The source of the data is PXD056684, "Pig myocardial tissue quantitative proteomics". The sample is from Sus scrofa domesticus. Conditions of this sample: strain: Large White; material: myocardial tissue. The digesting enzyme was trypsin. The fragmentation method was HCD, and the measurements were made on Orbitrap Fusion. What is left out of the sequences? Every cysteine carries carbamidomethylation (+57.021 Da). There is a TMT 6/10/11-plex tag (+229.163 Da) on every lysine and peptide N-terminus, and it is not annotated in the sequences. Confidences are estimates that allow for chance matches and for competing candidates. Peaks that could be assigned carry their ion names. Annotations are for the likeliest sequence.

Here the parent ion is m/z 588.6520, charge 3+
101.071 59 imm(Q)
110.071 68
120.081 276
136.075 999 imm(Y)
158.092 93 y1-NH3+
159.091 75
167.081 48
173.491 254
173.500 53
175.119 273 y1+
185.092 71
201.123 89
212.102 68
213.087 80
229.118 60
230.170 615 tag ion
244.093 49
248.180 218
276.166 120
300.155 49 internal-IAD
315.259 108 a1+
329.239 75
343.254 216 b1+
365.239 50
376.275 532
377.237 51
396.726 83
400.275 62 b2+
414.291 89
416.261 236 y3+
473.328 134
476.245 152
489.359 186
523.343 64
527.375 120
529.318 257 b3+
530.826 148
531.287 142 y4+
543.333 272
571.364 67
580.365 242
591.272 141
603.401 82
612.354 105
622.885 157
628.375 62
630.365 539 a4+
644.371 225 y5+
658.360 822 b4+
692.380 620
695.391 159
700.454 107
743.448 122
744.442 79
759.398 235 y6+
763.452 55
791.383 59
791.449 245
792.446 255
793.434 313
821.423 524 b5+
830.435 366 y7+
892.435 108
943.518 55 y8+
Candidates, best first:
- IGEEYIADLDQLR | 0.99
Chemical formula: C75[13C]4H127N18[15N]O26
Monoisotopic mass: 1762.9304 Da
Mass error: +2.1 ppm
Intensity explained: 48%
Bond coverage: 11 of 12
Order not shown by the fragments: Q11-L12